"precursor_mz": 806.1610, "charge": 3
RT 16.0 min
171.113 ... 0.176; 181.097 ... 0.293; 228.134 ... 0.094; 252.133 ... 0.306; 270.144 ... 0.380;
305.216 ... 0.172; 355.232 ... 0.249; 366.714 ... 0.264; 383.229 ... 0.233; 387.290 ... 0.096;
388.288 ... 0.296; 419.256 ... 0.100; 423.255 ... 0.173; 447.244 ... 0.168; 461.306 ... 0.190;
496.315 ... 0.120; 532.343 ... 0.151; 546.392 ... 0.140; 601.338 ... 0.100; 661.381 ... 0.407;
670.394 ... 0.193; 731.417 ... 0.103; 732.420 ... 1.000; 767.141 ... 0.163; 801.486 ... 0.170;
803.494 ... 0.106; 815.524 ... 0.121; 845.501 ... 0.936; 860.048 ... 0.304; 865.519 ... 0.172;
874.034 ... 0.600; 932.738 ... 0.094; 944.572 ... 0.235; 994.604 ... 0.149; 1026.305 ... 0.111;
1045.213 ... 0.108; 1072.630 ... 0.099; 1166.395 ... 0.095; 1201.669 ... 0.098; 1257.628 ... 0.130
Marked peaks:
* 171.11 = internal IG
* 228.13 = internal VQ
* 252.13 = internal PTA-H2O
* 270.14 = internal PTA
* 305.22 = intact tag
* 355.23 = internal ALIG
* 383.23 = internal PTAL
* 419.26 = b1+
* 496.32 = internal PTALI
* 532.34 = b2+
* 546.39 = internal IK(+304.21)
* 661.38 = b3+
* 732.42 = b4+
* 803.49 = internal QEIK(+304.21)
* 845.50 = b5+
* 865.52 = b10-NH3++
* 874.03 = b10++
* 944.57 = b6+
* 1072.63 = b7+
* 1201.67 = b8+
Candidate: (+304.21)-NLEAIVQEIK(+304.21)PTALIGV
Estimated probability: 99%
Modifications: a TMTpro tag on the N-terminus and a TMTpro tag on K10
Monoisotopic mass: 2415.4598 Da
Error: +0.6 ppm
Matched intensity: 63%
Bond coverage: 9 of 16
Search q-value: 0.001
From protein: NADP-dependent malic enzyme (ME1, P48163)
Protein's organism: Homo sapiens
Order taken from the database: I9-K10, P11-V17

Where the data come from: The sample material stems from Homo sapiens. Recorded for this sample: run type: fraction series; material: spinal cord tissue; extract: high-pH reversed-phase peptide fraction; fraction: 24. Digestion was done with trypsin. Measured on Orbitrap Astral (HCD).